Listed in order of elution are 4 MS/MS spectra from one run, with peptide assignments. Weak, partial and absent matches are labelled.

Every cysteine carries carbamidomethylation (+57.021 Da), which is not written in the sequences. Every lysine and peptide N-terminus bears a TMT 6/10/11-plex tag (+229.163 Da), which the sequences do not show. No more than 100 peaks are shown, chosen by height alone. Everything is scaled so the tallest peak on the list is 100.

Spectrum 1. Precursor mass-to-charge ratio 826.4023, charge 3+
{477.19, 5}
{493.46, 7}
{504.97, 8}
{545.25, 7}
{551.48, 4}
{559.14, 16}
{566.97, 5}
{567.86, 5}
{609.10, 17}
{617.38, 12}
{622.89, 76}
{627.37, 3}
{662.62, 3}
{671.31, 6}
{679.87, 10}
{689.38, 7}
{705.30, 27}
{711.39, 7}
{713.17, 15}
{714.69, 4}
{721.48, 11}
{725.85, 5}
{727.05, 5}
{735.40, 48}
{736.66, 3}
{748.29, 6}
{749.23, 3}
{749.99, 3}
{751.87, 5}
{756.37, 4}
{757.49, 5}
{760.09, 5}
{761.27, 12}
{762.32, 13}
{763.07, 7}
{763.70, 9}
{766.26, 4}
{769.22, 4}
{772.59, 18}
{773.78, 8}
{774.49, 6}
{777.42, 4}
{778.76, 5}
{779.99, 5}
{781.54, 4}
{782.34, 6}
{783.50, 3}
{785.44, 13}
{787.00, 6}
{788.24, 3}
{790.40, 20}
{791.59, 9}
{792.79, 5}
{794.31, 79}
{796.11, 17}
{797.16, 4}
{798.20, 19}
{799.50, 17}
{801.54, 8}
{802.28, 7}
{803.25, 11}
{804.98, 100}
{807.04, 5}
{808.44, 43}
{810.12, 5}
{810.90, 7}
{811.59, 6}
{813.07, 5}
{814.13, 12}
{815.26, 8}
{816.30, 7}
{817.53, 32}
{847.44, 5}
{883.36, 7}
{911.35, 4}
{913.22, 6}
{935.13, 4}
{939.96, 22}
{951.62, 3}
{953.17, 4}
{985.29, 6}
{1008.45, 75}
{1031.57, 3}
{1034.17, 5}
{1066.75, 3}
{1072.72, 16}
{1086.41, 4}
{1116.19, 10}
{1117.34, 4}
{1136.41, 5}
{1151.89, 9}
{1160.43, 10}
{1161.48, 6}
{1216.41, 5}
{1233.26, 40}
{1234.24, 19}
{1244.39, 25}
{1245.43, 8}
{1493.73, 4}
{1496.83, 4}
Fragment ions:
  622.89 b10++
  1008.45 y9
  735.40 b12++
  1233.26 y11
  1244.39 b10
  1234.24 y11 iso1
  617.38 y11++
  1116.19 b9
  1151.89 b20++
  1245.43 b10 iso1
  810.90 y15++
  985.29 b8
  671.31 b11++
  1136.41 y10
  1086.41 b19++
  1117.34 b9 iso1
Peptide call: DRTAPSAGMQPQPSLCSSAMR
Confidence: 98%
Also possible: none

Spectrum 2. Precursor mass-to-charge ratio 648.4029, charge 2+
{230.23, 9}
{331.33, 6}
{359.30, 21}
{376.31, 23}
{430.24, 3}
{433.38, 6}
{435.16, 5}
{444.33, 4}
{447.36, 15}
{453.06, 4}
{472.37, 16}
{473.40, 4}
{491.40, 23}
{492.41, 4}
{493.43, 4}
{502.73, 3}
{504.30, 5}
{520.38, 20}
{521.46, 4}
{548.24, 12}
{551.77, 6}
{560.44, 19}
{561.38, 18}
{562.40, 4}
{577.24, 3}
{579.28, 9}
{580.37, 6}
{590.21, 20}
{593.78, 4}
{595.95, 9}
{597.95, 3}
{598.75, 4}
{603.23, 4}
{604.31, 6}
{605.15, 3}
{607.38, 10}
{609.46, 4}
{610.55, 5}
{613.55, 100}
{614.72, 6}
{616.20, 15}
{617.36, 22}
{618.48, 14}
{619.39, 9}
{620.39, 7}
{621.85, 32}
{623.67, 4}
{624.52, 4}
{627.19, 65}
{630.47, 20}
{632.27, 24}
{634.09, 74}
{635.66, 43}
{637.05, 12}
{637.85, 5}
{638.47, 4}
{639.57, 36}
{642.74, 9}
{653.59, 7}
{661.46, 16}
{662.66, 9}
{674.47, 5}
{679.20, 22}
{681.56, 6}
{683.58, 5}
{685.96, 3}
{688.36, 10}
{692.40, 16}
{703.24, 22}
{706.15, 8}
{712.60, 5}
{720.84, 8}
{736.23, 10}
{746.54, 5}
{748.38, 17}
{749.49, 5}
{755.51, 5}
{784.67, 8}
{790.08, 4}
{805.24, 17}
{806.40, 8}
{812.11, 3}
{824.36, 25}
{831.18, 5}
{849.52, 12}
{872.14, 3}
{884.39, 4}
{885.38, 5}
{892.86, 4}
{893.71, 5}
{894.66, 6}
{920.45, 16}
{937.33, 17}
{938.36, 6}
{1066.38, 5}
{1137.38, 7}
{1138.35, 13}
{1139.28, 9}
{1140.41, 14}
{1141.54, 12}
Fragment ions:
  635.66 b3
  639.57 precursor-H2O++
  824.36 y5
  376.31 y1
  617.36 b3-H2O
  359.30 b1
  560.44 y3
  661.46 y4
  920.45 b6
  472.37 b2
  447.36 y2
  849.52 b5
  736.23 b4
  607.38 a3
  444.33 a2
  473.40 b2 iso1
Peptide call: EIYTLAK
Confidence: 99%
Also possible: none

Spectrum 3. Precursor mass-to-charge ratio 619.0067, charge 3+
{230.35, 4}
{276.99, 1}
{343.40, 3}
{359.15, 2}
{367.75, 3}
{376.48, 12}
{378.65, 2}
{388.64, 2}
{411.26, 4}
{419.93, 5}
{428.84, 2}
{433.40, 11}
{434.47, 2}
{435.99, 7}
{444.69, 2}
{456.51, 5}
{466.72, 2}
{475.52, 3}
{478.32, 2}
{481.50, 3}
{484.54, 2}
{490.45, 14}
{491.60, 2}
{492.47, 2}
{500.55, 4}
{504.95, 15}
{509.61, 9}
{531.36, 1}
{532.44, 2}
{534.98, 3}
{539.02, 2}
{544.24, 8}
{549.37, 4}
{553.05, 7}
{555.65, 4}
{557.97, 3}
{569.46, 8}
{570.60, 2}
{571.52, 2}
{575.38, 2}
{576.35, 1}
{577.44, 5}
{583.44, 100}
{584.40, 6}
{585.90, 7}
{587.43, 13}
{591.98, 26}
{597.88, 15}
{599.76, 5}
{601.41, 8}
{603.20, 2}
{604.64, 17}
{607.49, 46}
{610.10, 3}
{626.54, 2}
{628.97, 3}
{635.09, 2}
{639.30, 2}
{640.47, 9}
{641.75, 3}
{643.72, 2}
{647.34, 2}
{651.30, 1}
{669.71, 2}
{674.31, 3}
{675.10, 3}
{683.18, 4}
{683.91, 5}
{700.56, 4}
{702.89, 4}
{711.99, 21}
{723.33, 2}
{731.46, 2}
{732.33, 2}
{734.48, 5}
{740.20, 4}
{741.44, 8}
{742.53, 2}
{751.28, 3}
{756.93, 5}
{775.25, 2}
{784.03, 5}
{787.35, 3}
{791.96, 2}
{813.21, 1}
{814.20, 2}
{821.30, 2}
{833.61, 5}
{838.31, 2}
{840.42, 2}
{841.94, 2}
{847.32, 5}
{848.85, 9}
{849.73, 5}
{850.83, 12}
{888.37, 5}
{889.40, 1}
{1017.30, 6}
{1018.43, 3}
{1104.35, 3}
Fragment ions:
  711.99 b11++
  604.64 y4
  490.45 y3
  587.43 y4-NH3
  376.48 y1 or y5++
  433.40 y2
  640.47 b4
  509.61 b7++
  569.46 b3
  741.44 b5
  756.93 y12++
  456.51 b2
  419.93 y6++
  700.56 y11++
  557.97 y8++
  751.28 y5
  343.40 b1
  491.60 y3 iso1
  570.60 b3 iso1
  434.47 y2 iso1
  742.53 b5 iso1
Peptide call: LLLATM(ox)ESM(ox)NGGK
Confidence: 99%
Also possible: none

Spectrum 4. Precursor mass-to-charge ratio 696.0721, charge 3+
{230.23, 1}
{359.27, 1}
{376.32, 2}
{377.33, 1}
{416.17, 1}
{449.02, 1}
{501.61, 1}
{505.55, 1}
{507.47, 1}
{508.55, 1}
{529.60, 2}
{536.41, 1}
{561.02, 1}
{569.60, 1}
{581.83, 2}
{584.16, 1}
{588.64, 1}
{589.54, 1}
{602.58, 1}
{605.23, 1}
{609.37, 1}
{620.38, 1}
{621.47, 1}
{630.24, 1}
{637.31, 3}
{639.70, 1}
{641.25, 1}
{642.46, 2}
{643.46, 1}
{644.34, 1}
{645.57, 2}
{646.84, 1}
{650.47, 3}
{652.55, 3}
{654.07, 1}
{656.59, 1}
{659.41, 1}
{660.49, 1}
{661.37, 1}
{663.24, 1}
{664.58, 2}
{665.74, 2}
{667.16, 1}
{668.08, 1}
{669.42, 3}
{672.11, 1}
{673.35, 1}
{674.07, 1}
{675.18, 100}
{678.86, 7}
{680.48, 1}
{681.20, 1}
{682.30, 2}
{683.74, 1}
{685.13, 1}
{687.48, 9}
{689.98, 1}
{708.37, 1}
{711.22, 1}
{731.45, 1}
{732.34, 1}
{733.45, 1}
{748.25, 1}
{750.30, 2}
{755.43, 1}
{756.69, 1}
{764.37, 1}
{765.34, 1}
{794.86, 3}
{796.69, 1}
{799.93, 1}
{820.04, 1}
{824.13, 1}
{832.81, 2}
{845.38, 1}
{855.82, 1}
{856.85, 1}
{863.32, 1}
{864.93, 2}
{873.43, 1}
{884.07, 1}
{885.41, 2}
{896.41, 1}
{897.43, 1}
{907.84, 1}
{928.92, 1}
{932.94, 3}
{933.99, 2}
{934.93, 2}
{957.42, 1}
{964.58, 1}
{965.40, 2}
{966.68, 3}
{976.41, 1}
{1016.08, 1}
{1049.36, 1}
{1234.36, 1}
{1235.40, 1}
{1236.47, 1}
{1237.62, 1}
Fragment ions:
  652.55 y7-H2O++
  376.32 y1
  377.33 y1 iso1
Peptide call: EAM(ox)MGLAQIYKK
Confidence: 45%
Also possible: EAM(ox)MGLAQLYKK (confidence 30%); EAMM(ox)GLAQLYKK (confidence 15%)

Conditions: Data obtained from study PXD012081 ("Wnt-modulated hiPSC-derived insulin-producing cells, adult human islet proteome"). The biological material was derived from Homo sapiens. Proteins were cut into peptides with trypsin. The fragmentation method was CID, and the measurements were made on Orbitrap Fusion. Fragments were measured at unit resolution, so match them within 0.5 m/z.